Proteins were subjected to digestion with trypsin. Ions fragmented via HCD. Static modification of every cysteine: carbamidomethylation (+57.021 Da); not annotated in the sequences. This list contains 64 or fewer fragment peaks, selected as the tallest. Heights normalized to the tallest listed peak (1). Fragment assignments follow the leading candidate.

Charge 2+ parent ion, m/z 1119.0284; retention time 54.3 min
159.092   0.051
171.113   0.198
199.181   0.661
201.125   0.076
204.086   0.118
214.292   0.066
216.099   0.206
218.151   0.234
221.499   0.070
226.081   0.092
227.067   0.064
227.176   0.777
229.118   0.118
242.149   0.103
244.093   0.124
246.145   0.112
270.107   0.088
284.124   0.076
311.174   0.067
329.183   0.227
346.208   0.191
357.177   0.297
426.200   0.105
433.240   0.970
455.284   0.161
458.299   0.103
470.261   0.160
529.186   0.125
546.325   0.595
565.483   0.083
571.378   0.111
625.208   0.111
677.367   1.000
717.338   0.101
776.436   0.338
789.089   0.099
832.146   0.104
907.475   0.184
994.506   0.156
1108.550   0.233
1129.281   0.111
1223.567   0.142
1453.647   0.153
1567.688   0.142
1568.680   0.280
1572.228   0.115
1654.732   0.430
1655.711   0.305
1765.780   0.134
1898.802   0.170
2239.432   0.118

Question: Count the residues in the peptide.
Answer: 20 amino acid residues.

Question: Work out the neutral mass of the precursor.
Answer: M = (m/z − 1.00728) × 2 = 2236.042 Da.

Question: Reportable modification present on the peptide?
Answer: Nope.

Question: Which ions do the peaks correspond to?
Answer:
218.151: y2
346.208: y3
433.240: y4
546.325: y5
677.367: y6
776.436: y7
907.475: y8
994.506: y9
1108.550: y10
1223.567: y11
1567.688: y14
227.176: b2
455.284: b4
201.125: y2-NH3
329.183: y3-NH3
199.181: a2
216.099: int QS
229.118: int ID
244.093: int DQ
357.177: int IDQ
470.261: int IIDQ

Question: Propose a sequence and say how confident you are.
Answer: {"LIIDQSDNDDNSMVMLSQAK": "almost certain, 99%"}

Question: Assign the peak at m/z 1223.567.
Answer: m/z 1223.567: y11, the last 11 residues (DNSMVMLSQAK), charge 1+.

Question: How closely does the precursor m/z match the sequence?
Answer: m/z calculated: 1119.0249. Resulting error: +3.2 ppm.

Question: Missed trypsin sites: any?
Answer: It has none.